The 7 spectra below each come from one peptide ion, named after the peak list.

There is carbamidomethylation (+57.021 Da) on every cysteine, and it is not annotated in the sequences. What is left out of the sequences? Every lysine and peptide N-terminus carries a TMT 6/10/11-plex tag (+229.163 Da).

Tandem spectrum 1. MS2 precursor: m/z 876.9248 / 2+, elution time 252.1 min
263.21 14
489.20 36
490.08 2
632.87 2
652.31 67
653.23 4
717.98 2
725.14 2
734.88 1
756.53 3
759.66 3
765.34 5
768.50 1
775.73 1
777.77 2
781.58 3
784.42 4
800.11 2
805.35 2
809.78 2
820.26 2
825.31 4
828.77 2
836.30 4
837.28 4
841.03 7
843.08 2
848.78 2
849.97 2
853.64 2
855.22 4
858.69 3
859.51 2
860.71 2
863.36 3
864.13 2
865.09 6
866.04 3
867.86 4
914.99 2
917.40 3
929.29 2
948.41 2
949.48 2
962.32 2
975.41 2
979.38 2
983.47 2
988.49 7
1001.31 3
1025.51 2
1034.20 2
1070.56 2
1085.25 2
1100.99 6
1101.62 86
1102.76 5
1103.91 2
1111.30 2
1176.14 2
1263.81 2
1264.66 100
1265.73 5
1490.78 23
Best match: AWEDWAIYPEPF
Assignment confidence: very likely, 90%
Close rivals: none
Fragment assignments:
mz,ion
263.21,y2
489.20,y4
490.08,y4 13C
652.31,y5
653.23,y5 13C
765.34,y6
836.30,y7
867.86,parent-H2O++
917.40,b5
988.49,b6
1101.62,b7
1102.76,b7 13C
1264.66,b8
1265.73,b8 13C
1490.78,b10

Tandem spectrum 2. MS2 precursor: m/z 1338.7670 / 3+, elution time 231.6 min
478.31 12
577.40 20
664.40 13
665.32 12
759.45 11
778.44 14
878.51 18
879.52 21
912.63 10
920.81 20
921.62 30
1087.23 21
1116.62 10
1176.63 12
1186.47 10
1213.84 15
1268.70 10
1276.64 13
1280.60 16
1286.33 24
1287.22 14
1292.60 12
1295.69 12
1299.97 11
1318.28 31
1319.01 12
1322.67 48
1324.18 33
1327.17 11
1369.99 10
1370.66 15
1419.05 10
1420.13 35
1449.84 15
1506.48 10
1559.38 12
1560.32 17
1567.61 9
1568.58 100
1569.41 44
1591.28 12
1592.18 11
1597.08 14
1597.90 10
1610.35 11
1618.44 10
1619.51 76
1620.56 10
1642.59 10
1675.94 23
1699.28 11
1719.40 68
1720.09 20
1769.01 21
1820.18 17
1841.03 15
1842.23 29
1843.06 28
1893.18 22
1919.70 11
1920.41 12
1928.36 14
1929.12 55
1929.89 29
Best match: TFVSITPAEVGVLVGKDRSSFFVNGLTLGGQK isolated at M+3
Assignment confidence: very likely, 85%
Close rivals: none
From protein: Profilin-1 (Pfn1, P62963)
Fragment assignments:
mz,ion
478.31,b2
577.40,b3
664.40,b4
759.45,b5-H2O
878.51,b6
920.81,y15++
1116.62,y9
1419.05,y23++
1567.61,y26++
1597.08,y13
1597.90,y13 13C
1841.03,y31++

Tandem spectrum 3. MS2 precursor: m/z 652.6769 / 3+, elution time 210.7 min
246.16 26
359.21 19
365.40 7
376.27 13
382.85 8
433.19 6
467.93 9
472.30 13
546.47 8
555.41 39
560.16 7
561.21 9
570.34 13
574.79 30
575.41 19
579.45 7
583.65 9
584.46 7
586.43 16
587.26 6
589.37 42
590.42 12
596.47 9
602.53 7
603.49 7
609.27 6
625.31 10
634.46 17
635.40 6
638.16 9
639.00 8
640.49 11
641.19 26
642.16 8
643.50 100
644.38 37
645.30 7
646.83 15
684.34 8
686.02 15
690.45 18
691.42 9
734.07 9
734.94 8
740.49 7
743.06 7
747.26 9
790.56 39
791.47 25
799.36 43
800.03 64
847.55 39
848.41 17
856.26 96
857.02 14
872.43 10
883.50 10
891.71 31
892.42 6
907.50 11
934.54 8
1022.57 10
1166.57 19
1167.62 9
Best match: VFITGCDSGFGNLLAR
Assignment confidence: near certain, 99%
Close rivals: none
Fragment assignments:
mz,ion
246.16,y2
359.21,y3
467.93,y9++
472.30,y4
546.47,b8-H2O++
555.41,b8++
574.79,b9-H2O++
583.65,b9++
586.43,y5
587.26,y5 13C
589.37,b3
590.42,b3 13C
596.47,y11-H2O++
643.50,y6
644.38,y6 13C
646.83,parent-H2O+++
684.34,y13++
686.02,b11++
690.45,b4
691.42,b4 13C
734.07,b12-H2O++
743.06,b12++
790.56,y7
791.47,y7 13C
799.36,b13++
847.55,y8
848.41,y8 13C
856.26,b14++
891.71,b15++
907.50,b6
934.54,y9
1022.57,b7
1166.57,b9
1167.62,b9 13C

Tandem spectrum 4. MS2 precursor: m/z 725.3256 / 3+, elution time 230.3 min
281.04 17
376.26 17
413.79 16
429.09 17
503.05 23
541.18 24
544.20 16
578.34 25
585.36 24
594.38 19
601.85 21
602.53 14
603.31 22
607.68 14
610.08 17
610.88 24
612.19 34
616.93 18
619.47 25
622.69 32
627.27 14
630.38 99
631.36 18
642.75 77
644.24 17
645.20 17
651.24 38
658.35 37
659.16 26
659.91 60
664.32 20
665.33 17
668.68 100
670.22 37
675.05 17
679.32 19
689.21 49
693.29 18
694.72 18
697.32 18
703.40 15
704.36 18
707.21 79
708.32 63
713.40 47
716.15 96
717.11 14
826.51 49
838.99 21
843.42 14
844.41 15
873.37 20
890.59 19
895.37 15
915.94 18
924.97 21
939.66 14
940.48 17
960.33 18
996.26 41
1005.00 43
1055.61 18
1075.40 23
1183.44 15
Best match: ATEVPVSWDSFNNGDCF
Assignment confidence: very likely, 90%
Close rivals: none
From protein: Gelsolin (Gsn, Q68FP1)
Fragment assignments:
mz,ion
607.68,b9++
612.19,y5
630.38,b4
631.36,b4 13C
651.24,b10++
716.15,b11-H2O++
826.51,b6
838.99,b13++
873.37,y7
915.94,b15-H2O++
924.97,b15++
960.33,y8
996.26,b16-H2O++
1005.00,b16++
1075.40,y9

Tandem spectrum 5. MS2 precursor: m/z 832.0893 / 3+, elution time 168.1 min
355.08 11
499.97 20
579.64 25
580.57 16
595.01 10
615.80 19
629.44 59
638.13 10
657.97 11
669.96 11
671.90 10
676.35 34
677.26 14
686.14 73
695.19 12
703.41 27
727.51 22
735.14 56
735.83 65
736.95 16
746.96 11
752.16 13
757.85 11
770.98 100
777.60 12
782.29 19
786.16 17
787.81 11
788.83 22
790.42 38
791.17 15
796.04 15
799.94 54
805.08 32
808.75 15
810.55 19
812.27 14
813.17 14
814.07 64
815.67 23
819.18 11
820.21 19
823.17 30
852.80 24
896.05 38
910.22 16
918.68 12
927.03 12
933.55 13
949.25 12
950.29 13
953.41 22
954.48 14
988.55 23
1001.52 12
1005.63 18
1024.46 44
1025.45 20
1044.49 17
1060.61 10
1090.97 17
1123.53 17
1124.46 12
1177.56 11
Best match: FCQQHDIVIVAYSPLGTCR isolated at M+1
Assignment confidence: near certain, 99%
Close rivals: none
From protein: RCG27878 (Akr1d1, A6IEQ7)
Fragment assignments:
mz,ion
629.44,b8++
686.14,b9++
703.41,y6
735.83,b10++
770.98,b11++
782.29,y14++
790.42,y7
852.80,b12++
896.05,b13++
953.41,y8
954.48,y8 13C
1024.46,y9
1025.45,y9 13C
1123.53,y10
1124.46,y10 13C

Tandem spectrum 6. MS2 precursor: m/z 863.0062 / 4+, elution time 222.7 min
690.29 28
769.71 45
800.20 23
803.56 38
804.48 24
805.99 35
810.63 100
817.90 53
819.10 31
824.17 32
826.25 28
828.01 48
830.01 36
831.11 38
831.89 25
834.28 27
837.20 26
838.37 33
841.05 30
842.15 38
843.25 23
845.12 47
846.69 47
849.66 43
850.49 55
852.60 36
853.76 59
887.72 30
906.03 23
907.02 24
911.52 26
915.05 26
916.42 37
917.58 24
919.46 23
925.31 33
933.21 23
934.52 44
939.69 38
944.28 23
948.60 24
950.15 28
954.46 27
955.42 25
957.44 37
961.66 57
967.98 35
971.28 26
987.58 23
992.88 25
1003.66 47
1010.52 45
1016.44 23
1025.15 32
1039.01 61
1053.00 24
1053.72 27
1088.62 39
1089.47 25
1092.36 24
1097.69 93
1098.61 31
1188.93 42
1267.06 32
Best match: FGANAILGVSLAVCKAGAVEKGVPLYR isolated at M+1
Assignment confidence: near certain, 99%
Close rivals: none
Fragment assignments:
mz,ion
690.29,b5
803.56,b6
804.48,b6 13C
845.12,y20+++
916.42,b7
917.58,b7 13C
1003.66,y14++
1016.44,b16++
1053.00,y15++
1088.62,y16++
1188.93,y18++
1267.06,y20++

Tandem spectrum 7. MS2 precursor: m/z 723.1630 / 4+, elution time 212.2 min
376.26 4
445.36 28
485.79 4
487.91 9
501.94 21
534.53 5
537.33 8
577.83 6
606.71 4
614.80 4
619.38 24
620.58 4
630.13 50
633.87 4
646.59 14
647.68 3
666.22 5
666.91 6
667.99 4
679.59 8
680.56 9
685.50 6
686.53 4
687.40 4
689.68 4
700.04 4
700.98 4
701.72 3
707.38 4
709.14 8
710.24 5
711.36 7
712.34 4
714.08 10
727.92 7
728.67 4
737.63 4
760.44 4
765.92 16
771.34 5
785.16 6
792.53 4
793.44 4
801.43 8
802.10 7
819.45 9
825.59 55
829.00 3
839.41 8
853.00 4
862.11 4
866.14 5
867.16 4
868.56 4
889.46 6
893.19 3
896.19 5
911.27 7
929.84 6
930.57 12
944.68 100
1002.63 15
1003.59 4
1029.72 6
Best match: HGIPVVGIPLFGDQYDNIVHLK
Assignment confidence: near certain, 99%
Close rivals: none
Fragment assignments:
mz,ion
376.26,y1
445.36,b7++
501.94,b8++
537.33,b3
630.13,y14+++
680.56,b11++
765.92,y11++
801.43,b20+++
839.41,y12++
889.46,b7
944.68,y14++
1002.63,b8
1003.59,b8 13C
1029.72,y16++

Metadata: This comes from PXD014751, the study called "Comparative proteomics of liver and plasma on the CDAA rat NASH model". Source organism: Rattus norvegicus. Sample details: strain: Han Wistar (RjHan:WI); time: 12 weeks on diet; diet: CDAA and CSAA animals mixed in one TMT plex. For digestion, trypsin was used. Measured on Orbitrap Fusion Lumos (CID). MS2 resolution: low (0.5 m/z tolerance).